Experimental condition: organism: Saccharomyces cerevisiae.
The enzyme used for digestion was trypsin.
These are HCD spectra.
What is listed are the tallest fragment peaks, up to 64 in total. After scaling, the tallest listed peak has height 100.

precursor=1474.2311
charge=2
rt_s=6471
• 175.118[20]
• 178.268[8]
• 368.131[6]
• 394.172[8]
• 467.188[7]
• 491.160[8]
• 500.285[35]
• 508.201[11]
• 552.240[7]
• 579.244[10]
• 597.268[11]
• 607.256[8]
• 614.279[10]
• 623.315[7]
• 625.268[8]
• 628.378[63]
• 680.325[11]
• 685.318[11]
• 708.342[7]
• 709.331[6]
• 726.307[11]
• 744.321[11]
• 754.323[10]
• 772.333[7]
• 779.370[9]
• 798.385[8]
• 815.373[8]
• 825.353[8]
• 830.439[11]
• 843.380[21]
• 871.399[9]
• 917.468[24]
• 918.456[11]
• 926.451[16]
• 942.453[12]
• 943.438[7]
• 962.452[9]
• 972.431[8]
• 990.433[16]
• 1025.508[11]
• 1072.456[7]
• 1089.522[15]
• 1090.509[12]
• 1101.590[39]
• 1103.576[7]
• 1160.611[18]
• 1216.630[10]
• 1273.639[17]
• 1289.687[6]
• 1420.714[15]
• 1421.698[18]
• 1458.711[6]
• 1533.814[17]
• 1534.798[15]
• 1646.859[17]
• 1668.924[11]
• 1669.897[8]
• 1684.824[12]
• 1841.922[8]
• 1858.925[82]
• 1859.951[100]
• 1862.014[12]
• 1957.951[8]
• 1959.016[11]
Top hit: FASAGYM[+15.9949]VFVPDILFGDAISSDKPIDR (0.99)
Calculated monoisotopic mass: 2946.4473 Da
Precursor mass error: +0.1 ppm
Order not fixed by the main ion series: F1-Y6, M7-V8, P11-D12, A18-I19, S21-D22, P24-D26
Labelled peaks: y1 at 175.118; y4 at 500.285; y5 at 628.378; y7 at 830.439; y8 at 917.468; y10 at 1101.590; y11 at 1216.630; y12 at 1273.639; y13 at 1420.714; y14 at 1533.814; y15 at 1646.859; y17 at 1858.925; b6 at 597.268; b8 at 843.380; b9 at 990.433; b10 at 1089.522; y17-NH3 at 1841.922; b8-CH4SO at 779.370; b8-H2O at 825.353; b9-H2O at 972.431; b10-CH4SO at 1025.508; a8 at 815.373; a9 at 962.452